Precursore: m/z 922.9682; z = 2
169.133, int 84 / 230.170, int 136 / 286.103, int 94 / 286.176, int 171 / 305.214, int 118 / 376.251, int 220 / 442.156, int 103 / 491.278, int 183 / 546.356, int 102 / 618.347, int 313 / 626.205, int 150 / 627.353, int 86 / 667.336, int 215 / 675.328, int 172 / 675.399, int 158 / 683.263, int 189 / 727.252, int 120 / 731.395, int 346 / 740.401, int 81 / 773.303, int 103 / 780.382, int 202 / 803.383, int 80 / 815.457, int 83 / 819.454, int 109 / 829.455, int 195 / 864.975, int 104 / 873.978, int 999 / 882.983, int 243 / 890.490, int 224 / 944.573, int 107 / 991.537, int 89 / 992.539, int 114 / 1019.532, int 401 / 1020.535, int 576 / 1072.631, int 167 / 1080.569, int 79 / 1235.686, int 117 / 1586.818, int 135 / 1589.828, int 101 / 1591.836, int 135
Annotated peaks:
| m/z | ion |
|---|---|
| 873.978 | precursor-H3PO4++ |
| 731.395 | b9-H3PO4++ |
| 618.347 | b7-H3PO4++ |
| 376.251 | b1 |
| 667.336 | b7++ |
| 780.382 | b9++ |
| 829.455 | b11-H3PO4++ |
| 491.278 | b2 |
| 675.328 | b4-H3PO4 |
| 286.176 | y3 |
| 1072.631 | y8 |
| 305.214 | cleaved tag |
| 1235.686 | b7-H3PO4 |
| 944.573 | y6 |
| 773.303 | b4 |
| 803.383 | b6-H3PO4 |
Possible identities:
1) [+304.2071]-ADS[+79.9663]DGAK[+304.2071]PEPVA 99%
Modifications: a TMTpro tag on the N-terminus, phosphorylation on S3 and a TMTpro tag on K7 | Molecular formula: C64[13C]14H128N15[15N]4O29P | Monoisotopic mass: 1843.9214 Da | Matched intensity: 50% | Backbone bonds with an ion: 6 of 11 | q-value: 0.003 | Organism: Homo sapiens | Neutral mass: 1843.922 Da | Order taken from the database: S3-D4, G5-A6, P8-E9, P10-A12

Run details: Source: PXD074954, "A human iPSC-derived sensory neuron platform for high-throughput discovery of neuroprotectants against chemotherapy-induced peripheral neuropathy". Source organism: Homo sapiens. Conditions of this sample: run type: fraction series; extract: Fe-NTA phosphopeptide enrichment; fraction: 9. Proteins were digested with trypsin. Instrument: Orbitrap Ascend; fragmentation: HCD.